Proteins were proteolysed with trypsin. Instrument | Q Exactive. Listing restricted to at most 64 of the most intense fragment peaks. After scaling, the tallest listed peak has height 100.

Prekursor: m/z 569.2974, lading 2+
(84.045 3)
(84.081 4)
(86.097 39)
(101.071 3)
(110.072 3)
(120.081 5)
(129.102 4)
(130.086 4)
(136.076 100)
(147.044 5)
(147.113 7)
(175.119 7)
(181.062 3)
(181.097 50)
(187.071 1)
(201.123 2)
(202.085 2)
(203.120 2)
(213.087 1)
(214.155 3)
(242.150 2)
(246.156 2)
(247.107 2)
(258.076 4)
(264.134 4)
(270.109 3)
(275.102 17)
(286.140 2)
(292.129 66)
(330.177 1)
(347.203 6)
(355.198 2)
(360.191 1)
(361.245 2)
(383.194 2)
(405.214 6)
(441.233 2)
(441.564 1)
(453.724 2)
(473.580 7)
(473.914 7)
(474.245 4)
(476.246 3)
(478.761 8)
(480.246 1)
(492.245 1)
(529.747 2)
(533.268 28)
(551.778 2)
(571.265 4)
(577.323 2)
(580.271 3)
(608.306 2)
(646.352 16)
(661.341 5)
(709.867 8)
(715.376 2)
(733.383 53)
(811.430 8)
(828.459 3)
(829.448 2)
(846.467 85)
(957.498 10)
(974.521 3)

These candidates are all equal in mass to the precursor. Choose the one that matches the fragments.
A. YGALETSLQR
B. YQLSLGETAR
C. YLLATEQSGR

Result: B, YQLSLGETAR. b and y ion matches: 6 for A, 12 for B and 2 for C.

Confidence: near certain
Explained peaks: 84.045 imm E-H2O, 86.097 imm L/I, 101.071 imm Q, 136.076 imm Y, 175.119 y1, 187.071 internal GE, 201.123 internal LS, 214.155 internal QL-CO, 242.150 internal QL, 246.156 y2, 264.134 a2, 275.102 b2-NH3, 292.129 b2, 330.177 y3-NH3, 347.203 y3, 405.214 b3, 476.246 y4, 478.761 y9-H2O 2+, 492.245 b4, 533.268 y5, 646.352 y6, 715.376 y7-H2O, 733.383 y7, 828.459 y8-H2O, 829.448 y8-NH3, 846.467 y8, 957.498 y9-NH3, 974.521 y9